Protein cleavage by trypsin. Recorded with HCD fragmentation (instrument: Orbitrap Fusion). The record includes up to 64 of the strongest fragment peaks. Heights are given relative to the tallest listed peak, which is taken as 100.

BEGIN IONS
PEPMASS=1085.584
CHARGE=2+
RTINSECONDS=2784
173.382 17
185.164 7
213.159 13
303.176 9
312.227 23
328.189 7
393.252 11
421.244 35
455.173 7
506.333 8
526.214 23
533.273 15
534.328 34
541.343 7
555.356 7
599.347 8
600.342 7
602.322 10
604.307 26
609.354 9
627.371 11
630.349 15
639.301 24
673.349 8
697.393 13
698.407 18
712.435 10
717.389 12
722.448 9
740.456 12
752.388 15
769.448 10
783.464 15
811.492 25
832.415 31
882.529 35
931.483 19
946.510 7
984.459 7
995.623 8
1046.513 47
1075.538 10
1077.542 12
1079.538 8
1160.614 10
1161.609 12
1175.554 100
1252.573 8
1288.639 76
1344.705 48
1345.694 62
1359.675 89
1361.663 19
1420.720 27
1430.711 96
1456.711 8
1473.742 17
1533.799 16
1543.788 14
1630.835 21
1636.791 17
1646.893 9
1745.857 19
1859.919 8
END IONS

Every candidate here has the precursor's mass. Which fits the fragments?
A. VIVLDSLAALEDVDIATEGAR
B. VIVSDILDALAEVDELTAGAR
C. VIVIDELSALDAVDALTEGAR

A fits best. b and y ion matches: 21 for A, 10 for B and 9 for C.

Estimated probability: 0.99
What each peak is: 185.164 -> a2 | 213.159 -> b2 | 303.176 -> y3 | 312.227 -> b3 | 328.189 -> int. VLD | 533.273 -> y5 | 604.307 -> y6 | 609.354 -> b6-18 | 627.371 -> b6 | 717.389 -> y7 | 722.448 -> b7-18 | 740.456 -> b7 | 811.492 -> b8 | 832.415 -> y8 | 882.529 -> b9 | 931.483 -> y9 | 995.623 -> b10 | 1046.513 -> y10 | 1175.554 -> y11 | 1288.639 -> y12 | 1359.675 -> y13 | 1430.711 -> y14 | 1543.788 -> y15 | 1630.835 -> y16 | 1745.857 -> y17